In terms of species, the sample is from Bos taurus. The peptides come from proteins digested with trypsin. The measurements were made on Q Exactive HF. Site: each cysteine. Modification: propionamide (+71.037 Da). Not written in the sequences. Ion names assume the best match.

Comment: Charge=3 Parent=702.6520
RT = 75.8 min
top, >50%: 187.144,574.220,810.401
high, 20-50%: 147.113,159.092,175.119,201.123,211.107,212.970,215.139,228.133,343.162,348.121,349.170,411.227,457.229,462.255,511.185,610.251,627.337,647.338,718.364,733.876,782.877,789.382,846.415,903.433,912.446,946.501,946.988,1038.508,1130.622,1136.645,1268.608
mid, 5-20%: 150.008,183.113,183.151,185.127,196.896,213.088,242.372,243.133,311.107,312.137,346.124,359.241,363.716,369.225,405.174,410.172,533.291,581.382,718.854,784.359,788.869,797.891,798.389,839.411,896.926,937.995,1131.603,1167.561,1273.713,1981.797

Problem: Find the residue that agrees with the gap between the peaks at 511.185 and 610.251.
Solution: A gap of 99.066 fits valine (V), residue mass 99.068.

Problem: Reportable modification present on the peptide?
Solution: Yes. Reportable: oxidation on M3.

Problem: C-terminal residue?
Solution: K, lysine.

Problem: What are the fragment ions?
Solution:
- y1, 147.113
- y3, 349.170
- y4, 462.255
- y5, 533.291
- y6, 647.338
- y7, 810.401
- y9, 1038.508
- y10, 1167.561
- y11, 1268.608
- y14++, 798.389
- b3, 348.121
- b4, 511.185
- b5, 610.251
- y14-H2O++, 789.382
- int(TED), 346.124
- int(M(ox)YV), 410.172
- int(PMTED), 574.220

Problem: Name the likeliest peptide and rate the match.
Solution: AEM(ox)YVPMTEDIYNAISDK (99%)

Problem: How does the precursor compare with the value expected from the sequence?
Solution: The error is +0.4 ppm relative to the theoretical m/z of 702.6517.

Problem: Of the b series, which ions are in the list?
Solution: b3, b4 and b5.